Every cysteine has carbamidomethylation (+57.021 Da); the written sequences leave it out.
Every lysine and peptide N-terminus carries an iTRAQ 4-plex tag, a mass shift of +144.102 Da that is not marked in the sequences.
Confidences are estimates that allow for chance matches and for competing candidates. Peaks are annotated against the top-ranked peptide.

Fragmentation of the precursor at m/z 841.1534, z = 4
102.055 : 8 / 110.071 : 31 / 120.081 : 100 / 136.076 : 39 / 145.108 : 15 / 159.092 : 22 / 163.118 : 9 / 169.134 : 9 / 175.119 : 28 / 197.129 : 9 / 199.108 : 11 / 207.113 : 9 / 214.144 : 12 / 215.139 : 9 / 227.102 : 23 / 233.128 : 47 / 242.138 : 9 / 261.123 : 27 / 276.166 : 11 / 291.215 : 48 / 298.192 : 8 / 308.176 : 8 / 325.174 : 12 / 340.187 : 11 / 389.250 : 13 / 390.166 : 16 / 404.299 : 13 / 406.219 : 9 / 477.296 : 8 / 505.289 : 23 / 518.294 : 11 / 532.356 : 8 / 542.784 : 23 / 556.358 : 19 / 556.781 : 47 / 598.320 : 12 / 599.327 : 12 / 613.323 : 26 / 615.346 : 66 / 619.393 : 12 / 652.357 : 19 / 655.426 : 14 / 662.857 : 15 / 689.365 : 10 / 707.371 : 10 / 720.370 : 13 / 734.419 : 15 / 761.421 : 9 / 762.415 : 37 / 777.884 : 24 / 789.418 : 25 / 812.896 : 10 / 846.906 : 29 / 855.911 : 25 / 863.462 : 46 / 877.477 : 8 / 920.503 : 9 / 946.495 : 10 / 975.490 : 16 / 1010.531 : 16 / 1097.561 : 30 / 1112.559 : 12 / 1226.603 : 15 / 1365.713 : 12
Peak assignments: 175.119 is y1+ +R, 276.166 is y2+ +T, 389.250 is y3+ +L, 518.294 is y4+ +E, 615.346 is y5+ +P, 308.176 is y5++, 762.415 is y6+ +F, 863.462 is y7+ +T, 1010.531 is y8+ +F, 1097.561 is y9+ +S, 1226.603 is y10+ +E, 406.219 is b2+ +FN, 505.289 is b3+ +V, 652.357 is b4+ +F, 789.418 is b5+ +H, 975.490 is b6+ +W, 1112.559 is b7+ +H, 556.781 is b7++, 613.323 is b8++ +L, 662.857 is b9++ +V, 720.370 is b10++ +D, 777.884 is b11++ +D, 598.320 is y5-NH3+, 855.911 is b13-H2O++, 477.296 is a3+, 761.421 is a5+, 197.129 is internal LT-H2O, 199.108 is internal PE-CO, 215.139 is internal LT, 227.102 is internal PE, 233.128 is internal PY-CO, 261.123 is internal PY, 340.187 is internal PEL, 390.166 is internal PYE, 102.055 is E immonium, 110.071 is H immonium, 120.081 is F immonium, 136.076 is Y immonium, 159.092 is W immonium, 145.108 is intact tag
What it could be:
- FNVFHWHLVDDSSFPYESFTFPELTR, probability 99%
Mods: only the fixed ones
Molecular formula: C158[13C]3H217N36[15N]O43
Mass error: -4.7 ppm
Explained intensity: 74%
Bond coverage: 20 of 25
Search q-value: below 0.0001
From protein: Beta-hexosaminidase subunit alpha (Hexa, P29416)

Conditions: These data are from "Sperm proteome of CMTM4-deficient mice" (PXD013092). The sample was prepared from Mus musculus. Sample conditions: material: sperm; itraq mix: Cmtm4 knockout and wild type. Proteins were digested with trypsin. What were the spectra measured on? Q Exactive.